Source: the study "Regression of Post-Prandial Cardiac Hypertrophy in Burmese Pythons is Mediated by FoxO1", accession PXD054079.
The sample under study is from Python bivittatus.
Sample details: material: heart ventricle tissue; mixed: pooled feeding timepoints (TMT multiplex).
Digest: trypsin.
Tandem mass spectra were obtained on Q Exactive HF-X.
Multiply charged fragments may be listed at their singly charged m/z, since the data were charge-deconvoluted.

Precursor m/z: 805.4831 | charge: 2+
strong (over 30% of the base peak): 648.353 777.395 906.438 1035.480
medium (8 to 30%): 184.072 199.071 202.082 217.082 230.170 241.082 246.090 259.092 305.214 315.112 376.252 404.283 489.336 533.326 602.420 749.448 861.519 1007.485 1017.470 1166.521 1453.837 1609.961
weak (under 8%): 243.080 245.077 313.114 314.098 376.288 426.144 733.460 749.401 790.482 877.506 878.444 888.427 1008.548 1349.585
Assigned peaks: intact tag (305.214); b1 (376.252); b2 (489.336); b3 (602.420); b4 (733.460); y5 (749.448); b5 (790.482); b6 (861.519); y7 (877.506); y8 (1008.548); parent (1609.961)
Sequence: [TMTpro]-ALIMGAPGSGK[TMTpro]
Est. probability: 0.99
Modifications: a TMTpro tag on the N-terminus and a TMTpro tag on K11; Bond coverage: 6 of 10; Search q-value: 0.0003; Organism: Python bivittatus; Precursor neutral mass: 1608.952 Da